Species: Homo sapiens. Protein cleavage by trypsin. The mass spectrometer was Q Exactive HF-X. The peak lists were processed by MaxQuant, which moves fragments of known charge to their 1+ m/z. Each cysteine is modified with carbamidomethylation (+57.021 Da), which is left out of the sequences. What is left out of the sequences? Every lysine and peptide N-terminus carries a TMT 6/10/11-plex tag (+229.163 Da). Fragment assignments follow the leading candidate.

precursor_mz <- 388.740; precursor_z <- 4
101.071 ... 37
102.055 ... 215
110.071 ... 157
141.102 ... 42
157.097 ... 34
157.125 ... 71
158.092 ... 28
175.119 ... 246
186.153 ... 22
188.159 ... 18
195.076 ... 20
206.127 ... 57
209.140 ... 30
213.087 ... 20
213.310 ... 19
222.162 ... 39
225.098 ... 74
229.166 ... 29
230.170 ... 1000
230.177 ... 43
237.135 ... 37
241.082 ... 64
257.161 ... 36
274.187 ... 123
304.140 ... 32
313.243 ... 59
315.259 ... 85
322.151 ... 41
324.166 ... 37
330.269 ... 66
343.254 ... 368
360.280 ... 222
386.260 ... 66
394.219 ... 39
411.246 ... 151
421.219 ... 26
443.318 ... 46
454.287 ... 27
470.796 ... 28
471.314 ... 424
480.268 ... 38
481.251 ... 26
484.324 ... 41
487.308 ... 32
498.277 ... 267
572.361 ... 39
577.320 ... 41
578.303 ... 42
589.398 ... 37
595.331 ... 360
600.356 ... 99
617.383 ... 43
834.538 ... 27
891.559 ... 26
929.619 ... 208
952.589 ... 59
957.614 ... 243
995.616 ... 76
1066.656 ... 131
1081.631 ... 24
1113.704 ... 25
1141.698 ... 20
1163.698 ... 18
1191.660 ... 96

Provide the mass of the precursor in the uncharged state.
1550.931 Da = 4 × (m/z − 1.00728).

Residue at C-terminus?
Arginine (R)

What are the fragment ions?
y1 175.119
y2 274.187
y3 411.246
y3++ 206.127
y4 498.277
y5 595.331
y6 952.589
y7 1081.631
b1 343.254
b2 471.314
b3 600.356
b4 957.614
b6 1141.698
y1-NH3 158.092
y2-NH3 257.161
y3-NH3 394.219
y4-H2O 480.268
y4-NH3 481.251
y5-H2O 577.320
y5-NH3 578.303
b2-NH3 454.287
b4-NH3++ 470.796
a1 315.259
a2 443.318
a3 572.361
a4 929.619
a6 1113.704
internal HV-CO 209.140
internal SH 225.098
internal HV 237.135
internal PSH-H2O 304.140
internal PSH 322.151
internal SHV 324.166
internal PSHV 421.219
internal EK 487.308
immonium Q 101.071
immonium E 102.055
immonium H 110.071
tag ion 230.170

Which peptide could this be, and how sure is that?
{"LQEKPSHVR": "99%"}

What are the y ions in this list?
y1, y2, y3, y4, y5, y6 and y7.

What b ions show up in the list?
b1, b2, b3, b4 and b6.